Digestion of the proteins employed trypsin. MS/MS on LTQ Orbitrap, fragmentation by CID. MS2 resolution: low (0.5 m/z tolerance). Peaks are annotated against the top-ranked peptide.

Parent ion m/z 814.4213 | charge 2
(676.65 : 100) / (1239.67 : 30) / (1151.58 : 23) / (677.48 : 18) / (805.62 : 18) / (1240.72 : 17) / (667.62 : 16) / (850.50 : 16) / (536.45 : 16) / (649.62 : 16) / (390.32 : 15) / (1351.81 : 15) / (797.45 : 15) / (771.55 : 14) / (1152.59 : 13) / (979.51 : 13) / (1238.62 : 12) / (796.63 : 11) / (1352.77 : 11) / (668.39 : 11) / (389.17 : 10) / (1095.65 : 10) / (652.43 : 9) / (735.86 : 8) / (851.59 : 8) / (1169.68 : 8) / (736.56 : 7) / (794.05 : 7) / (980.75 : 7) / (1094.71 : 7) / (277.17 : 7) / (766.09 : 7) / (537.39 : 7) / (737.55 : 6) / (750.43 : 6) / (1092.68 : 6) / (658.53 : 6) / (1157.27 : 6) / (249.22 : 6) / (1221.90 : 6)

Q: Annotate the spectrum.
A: 249.22 a(2), 277.17 b(2), 389.17 y(3), 390.32 b(3), 536.45 y(4), 537.39 y(4) 13C, 649.62 y(5) or b(6), 667.62 y(12)-H2O²⁺, 676.65 y(12)²⁺, 736.56 y(6), 750.43 a(7), 805.62 prec-H2O²⁺, 850.50 y(7), 851.59 y(7) 13C, 979.51 y(8) or b(9), 1092.68 b(10), 1094.71 y(9), 1151.58 y(10), 1152.59 y(10) 13C, 1238.62 y(11), 1239.67 b(11), 1240.72 b(11) 13C, 1351.81 y(12), 1352.77 y(12) 13C

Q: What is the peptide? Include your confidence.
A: YILSGDENSLFTLR [0.99]

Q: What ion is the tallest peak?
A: The ion y(12)²⁺ gives the peak at m/z 676.65; it corresponds to the last 12 residues (LSGDENSLFTLR), charge 2+.

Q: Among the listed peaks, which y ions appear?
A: y3, y4, y6, y7, y9, y10, y11 and y12.

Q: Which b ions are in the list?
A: b2, b3, b10 and b11.